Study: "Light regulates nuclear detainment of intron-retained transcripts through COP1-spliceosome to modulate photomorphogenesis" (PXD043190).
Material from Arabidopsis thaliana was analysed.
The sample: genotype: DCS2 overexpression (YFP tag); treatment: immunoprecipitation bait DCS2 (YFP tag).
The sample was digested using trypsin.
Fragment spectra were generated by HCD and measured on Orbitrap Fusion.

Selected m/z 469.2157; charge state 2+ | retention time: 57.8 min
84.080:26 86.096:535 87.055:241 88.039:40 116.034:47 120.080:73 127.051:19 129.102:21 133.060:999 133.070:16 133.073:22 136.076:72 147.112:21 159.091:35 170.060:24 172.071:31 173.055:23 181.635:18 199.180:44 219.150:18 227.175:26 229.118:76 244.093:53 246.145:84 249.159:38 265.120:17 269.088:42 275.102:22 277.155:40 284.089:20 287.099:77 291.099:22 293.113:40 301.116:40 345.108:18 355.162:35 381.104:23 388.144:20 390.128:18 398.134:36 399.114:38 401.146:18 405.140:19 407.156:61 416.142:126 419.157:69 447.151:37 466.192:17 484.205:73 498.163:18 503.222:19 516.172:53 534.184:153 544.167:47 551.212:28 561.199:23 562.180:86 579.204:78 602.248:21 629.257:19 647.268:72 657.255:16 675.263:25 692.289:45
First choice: DGNEYLIN
Probability: 0.99
Other candidates: n/a
Mods: none
Theoretical neutral mass: 936.4189 Da
Measured neutral mass: 936.417 Da
Cleavage: one end was not made by the enzyme
Explained peaks: imm L/I 86.10 | imm N 87.06 | a(1) 88.04 | y(1)-NH3 116.03 | y(1) 133.06 | imm Y 136.08 | int. GN 172.07 | b(2) 173.06 | int. LI-CO 199.18 | int. LI 227.18 | y(2)-NH3 229.12 | int. NE 244.09 | y(2) 246.15 | int. YL-CO 249.16 | int. EY-CO 265.12 | b(3)-H2O 269.09 | int. EY-H2O 275.10 | int. YL 277.16 | b(3) 287.10 | int. EY 293.11 | int. GNE 301.12 | a(4) 388.14 | b(4)-H2O 398.13 | b(4)-NH3 399.11 | int. NEY 407.16 | b(4) 416.14 | a(5) 551.21 | b(5)-H2O 561.20 | b(5)-NH3 562.18 | b(5) 579.20 | b(6)-NH3 675.26 | b(6) 692.29